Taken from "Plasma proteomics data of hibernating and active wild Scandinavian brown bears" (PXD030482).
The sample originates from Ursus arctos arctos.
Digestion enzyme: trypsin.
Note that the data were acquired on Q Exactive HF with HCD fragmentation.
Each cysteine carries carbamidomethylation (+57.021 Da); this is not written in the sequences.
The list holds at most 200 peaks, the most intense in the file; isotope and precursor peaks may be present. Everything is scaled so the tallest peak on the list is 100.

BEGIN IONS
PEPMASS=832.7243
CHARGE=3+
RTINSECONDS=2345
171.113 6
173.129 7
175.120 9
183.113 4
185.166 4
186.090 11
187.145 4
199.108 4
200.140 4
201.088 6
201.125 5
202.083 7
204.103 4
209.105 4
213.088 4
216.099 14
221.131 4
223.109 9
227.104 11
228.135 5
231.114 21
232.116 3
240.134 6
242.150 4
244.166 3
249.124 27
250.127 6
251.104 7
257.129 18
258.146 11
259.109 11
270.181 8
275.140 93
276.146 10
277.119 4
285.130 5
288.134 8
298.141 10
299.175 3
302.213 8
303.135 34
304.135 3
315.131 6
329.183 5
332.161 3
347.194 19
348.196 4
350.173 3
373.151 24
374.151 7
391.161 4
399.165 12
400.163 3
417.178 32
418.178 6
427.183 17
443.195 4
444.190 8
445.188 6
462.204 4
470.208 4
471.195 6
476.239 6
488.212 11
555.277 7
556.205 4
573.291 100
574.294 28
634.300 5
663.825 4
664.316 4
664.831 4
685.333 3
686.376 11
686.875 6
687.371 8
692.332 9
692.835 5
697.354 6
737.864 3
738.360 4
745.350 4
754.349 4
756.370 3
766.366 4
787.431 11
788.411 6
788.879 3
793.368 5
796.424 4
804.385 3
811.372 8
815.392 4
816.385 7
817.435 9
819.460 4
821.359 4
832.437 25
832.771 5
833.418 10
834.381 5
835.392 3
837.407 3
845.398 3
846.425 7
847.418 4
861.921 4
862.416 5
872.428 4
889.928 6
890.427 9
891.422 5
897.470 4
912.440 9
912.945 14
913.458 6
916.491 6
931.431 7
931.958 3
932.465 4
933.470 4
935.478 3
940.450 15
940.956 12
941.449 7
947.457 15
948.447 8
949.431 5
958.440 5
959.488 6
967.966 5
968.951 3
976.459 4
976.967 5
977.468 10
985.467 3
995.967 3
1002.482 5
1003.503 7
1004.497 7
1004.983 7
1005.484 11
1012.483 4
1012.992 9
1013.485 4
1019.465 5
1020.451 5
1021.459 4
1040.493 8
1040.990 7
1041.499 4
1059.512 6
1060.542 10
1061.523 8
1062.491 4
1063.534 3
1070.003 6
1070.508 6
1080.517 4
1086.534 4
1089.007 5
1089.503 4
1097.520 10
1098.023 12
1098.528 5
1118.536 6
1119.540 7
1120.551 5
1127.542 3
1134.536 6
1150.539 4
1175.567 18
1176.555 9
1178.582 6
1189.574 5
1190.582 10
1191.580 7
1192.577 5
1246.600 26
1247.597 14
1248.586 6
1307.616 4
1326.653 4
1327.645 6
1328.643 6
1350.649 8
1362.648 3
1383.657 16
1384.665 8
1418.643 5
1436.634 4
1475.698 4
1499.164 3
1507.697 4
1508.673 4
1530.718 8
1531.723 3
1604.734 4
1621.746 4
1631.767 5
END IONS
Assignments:
- 347.194: y3 +AEK
- 476.239: y4 +E
- 573.291: y5 +P
- 686.376: y6 +L
- 787.431: y7 +T
- 947.457: y8 +C
- 1060.542: y9 +L
- 1175.567: y10 +D
- 1246.600: y11 +A
- 1383.657: y12 +H
- 692.332: y12^2
- 1530.718: y13 +F
- 1631.767: y14 +T
- 816.385: y14^2
- 889.928: y15^2 +F
- 940.450: y16^2 +T
- 1004.983: y17^2 +E
- 1040.493: y18^2 +A
- 1097.520: y19^2 +N
- 303.135: b2 +(+26)-EF
- 417.178: b3 +N
- 488.212: b4 +A
- 1436.634: b12
- 258.146: y2-H2O
- 329.183: y3-H2O
- 555.277: y5-H2O
- 931.431: y16-H2O^2
- 995.967: y17-H2O^2
- 1089.007: y19-NH3^2
- 285.130: b2-H2O
- 399.165: b3-H2O
- 470.208: b4-H2O
- 471.195: b4-NH3
- 275.140: a2
- 1248.586: parent^2
- 186.090: internal NA
- 199.108: internal PE-CO
- 201.088: internal AE
- 209.105: internal HA
- 221.131: internal TF-CO
- 227.104: internal PE
- 231.114: internal TF-H2O
- 249.124: internal TF
- 298.141: internal PEA
- 315.131: internal NAE
- 332.161: internal TFT-H2O
- 350.173: internal TFT
- 427.183: internal PEAE
- 232.116: internal TF-H2O isotope
- 250.127: internal TF isotope
- 276.146: a2 isotope
- 348.196: y3 isotope
- 418.178: b3 isotope
- 574.294: y5 isotope
- 692.835: y12^2 isotope
- 890.427: y15^2 isotope
- 940.956: y16^2 isotope
- 1005.484: y17^2 isotope
- 1040.990: y18^2 isotope
- 1041.499: y18^2 2nd isotope
- 1089.503: y19-NH3^2 isotope
- 1098.023: y19^2 isotope
- 1098.528: y19^2 2nd isotope
- 1247.597: y11 isotope
- 1384.665: y12 isotope
- 1531.723: y13 isotope
Hits:
- (+26)-EFNAETFTFHADLCTLPEAEK - 85%
Bonds covered: 17 of 20
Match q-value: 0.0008
Neutral mass: 2495.151 Da